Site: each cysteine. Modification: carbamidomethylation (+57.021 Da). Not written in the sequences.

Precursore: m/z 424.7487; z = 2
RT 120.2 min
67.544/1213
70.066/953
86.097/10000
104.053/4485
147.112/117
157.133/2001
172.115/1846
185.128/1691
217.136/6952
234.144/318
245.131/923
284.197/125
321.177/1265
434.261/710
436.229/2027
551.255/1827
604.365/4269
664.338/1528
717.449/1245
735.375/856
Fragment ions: 147.112 = y1, 234.144 = y2, 321.177 = y3, 434.261 = y4, 604.365 = y6, 717.449 = y7, 245.131 = b2, 217.136 = a2, 284.197 = internal LGI, 86.097 = L/I immonium, 104.053 = M immonium
Putative peptide: MLGILSSK [secure]
Modified residues: none | Calculated monoisotopic mass: 847.4837 Da | Share of listed intensity explained: 69% | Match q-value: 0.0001 | Protein match: Septum site-determining protein MinD (minD, Q88M42) | Position in protein: 155-162 | Protein's organism: Pseudomonas putida | Observed mass: 847.483 Da | Residues the ladder does not order: G3-I4

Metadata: The sample is from Pseudomonas putida KT2440. Sample details: strain: PaW85 (KT2440 isogenic); material: whole cells; genotype: truA deletion; medium: M9 glucose + casamino acids; time: mid-log phase. Digestion was done with trypsin. The instrument in this experiment was LTQ Orbitrap XL.